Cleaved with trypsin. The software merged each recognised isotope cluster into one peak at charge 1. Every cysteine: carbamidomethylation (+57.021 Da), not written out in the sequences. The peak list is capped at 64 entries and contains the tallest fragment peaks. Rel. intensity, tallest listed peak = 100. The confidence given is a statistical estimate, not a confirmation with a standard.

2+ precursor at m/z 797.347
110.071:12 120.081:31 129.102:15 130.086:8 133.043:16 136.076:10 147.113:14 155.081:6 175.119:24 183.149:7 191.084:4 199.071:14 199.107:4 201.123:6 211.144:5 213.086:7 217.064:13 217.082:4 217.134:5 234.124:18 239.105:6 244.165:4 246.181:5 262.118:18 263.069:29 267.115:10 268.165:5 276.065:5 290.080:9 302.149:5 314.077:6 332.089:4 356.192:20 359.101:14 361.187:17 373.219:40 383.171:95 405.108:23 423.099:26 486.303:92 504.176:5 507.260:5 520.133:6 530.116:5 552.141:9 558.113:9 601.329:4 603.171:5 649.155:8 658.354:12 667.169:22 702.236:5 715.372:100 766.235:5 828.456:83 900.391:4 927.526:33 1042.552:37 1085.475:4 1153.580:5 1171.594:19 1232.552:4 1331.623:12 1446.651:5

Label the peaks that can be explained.
175.119 -> y1 +R, 373.219 -> y3 +PT, 486.303 -> y4 +L, 601.329 -> y5 +D, 658.354 -> y6 +G, 715.372 -> y7 +G, 828.456 -> y8 +I, 927.526 -> y9 +V, 1042.552 -> y10 +D, 1171.594 -> y11 +E, 1331.623 -> y12 +C, 1446.651 -> y13 +D, 263.069 -> b2 +M[Oxidation]D, 423.099 -> b3 +C, 552.141 -> b4 +E, 667.169 -> b5 +D, 766.235 -> b6 +V, 356.192 -> y3-NH3, 1153.580 -> y11-H2O, 199.071 -> b2-CH4SO, 359.101 -> b3-CH4SO, 603.171 -> b5-CH4SO, 649.155 -> b5-H2O, 702.236 -> b6-CH4SO, 183.149 -> int(LP-CO), 199.107 -> int(PT), 211.144 -> int(LP), 276.065 -> int(DC), 290.080 -> int(CE), 405.108 -> int(DCE), 504.176 -> int(CEDV), 520.133 -> int(DCED), 133.043 -> Imm-C(cam)

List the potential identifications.
M[Oxidation]DCEDVIGGDLPTR
Chance of being right: 99%

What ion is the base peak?
The peak at m/z 715.372 is the ion y7, which here means the last 7 residues (GGDLPTR), charge 1+.